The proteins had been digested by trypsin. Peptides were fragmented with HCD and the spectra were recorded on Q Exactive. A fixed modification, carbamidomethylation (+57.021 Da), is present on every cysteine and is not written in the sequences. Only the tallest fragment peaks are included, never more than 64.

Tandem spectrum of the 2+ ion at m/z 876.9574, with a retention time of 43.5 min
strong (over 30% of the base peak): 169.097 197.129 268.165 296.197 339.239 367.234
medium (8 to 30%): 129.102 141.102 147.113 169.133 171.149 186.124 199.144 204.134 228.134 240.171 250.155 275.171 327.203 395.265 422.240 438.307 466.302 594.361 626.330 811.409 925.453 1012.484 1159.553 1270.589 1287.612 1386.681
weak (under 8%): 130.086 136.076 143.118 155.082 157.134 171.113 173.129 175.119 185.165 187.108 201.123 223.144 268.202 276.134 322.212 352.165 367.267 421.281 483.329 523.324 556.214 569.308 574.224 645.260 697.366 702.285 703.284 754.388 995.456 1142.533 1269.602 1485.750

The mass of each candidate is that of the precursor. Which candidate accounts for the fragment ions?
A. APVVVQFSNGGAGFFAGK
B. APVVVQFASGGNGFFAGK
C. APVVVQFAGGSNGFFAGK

The answer is A. Count the b and y ions that match: 20 for A, 16 for B and 16 for C.

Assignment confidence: very high
Fragment ions:
* 129.102 = y1-H2O
* 130.086 = y1-NH3
* 141.102 = a2
* 147.113 = y1
* 169.097 = b2
* 169.133 = internal PV-CO
* 171.149 = internal VV-CO
* 186.124 = y2-H2O
* 187.108 = y2-NH3
* 197.129 = internal PV
* 199.144 = internal VV
* 204.134 = y2
* 228.134 = internal VQ
* 240.171 = a3
* 250.155 = b3-H2O
* 268.165 = b3
* 275.171 = y3
* 276.134 = internal QF
* 296.197 = internal PVV
* 327.203 = internal VVQ
* 339.239 = a4
* 352.165 = internal GFF
* 367.234 = b4
* 395.265 = internal PVVV
* 422.240 = y4
* 438.307 = a5
* 466.302 = b5
* 523.324 = internal PVVVQ
* 569.308 = y5
* 594.361 = b6
* 626.330 = y6
* 697.366 = y7
* 754.388 = y8
* 811.409 = y9
* 925.453 = y10
* 995.456 = y11-NH3
* 1012.484 = y11
* 1142.533 = y12-NH3
* 1159.553 = y12
* 1269.602 = y13-H2O
* 1270.589 = y13-NH3
* 1287.612 = y13
* 1386.681 = y14
* 1485.750 = y15